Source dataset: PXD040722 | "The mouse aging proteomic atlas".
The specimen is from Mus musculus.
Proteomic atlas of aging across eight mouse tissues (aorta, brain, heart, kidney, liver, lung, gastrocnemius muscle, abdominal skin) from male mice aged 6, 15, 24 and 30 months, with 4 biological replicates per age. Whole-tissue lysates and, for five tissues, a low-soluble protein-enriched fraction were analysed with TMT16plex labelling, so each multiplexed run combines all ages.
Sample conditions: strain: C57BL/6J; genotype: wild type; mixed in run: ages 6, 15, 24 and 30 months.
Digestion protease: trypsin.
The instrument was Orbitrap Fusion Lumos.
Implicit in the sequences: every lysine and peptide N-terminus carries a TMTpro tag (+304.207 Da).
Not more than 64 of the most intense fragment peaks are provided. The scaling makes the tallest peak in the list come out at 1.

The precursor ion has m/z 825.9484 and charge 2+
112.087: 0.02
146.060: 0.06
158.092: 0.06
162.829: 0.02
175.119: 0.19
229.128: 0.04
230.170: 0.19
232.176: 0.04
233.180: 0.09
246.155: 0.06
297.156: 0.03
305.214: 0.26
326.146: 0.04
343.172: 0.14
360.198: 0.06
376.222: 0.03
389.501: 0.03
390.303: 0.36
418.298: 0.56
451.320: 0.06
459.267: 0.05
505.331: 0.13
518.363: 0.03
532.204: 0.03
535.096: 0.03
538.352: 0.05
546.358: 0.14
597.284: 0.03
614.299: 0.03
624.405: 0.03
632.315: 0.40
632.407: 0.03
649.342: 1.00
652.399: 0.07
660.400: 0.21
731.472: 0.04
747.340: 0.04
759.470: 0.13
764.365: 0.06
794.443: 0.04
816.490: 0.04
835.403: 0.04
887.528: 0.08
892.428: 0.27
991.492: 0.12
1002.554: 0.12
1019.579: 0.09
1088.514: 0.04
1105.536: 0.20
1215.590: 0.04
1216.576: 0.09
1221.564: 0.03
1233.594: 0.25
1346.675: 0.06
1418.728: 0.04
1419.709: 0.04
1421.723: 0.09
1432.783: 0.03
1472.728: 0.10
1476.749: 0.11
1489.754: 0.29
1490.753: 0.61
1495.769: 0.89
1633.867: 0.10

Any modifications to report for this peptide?
Reportable modification: yes; oxidation to kynurenine on W8.

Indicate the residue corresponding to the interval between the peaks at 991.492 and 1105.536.
The residue matching the gap of 114.044 is asparagine (N), residue mass 114.043.

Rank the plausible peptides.
LQNVGADW[+3.9949]VNAR
Certainty: 0.90

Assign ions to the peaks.
649.342: y5 | 418.298: b1 | 632.315: y5-NH3 | 390.303: a1 | 892.428: y8 | 305.214: tag ion | 1233.594: y11 | 660.400: b3 | 1105.536: y10 | 175.119: y1 | 343.172: y3-NH3 | 546.358: b2 | 759.470: b4 | 991.492: y9 | 1002.554: b7 | 1216.576: y11-NH3 | 887.528: b6 | 764.365: y6 | 158.092: y1-NH3 | 360.198: y3 | 246.155: y2 | 459.267: y4 | 731.472: a4 | 816.490: b5 | 747.340: y6-NH3 | 1088.514: y10-NH3 | 1215.590: y11-H2O | 229.128: y2-NH3 | 835.403: y7 | 518.363: a2 | 632.407: a3 | 112.087: imm. R-NH3

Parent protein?
Starch-binding domain-containing protein 1 (Stbd1, Q8C7E7), residues 102 to 113.

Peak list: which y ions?
y1, y2, y3, y4, y5, y6, y7, y8, y9, y10 and y11.

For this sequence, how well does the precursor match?
Calc. m/z 825.9478, error +0.7 ppm.

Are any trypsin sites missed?
Zero.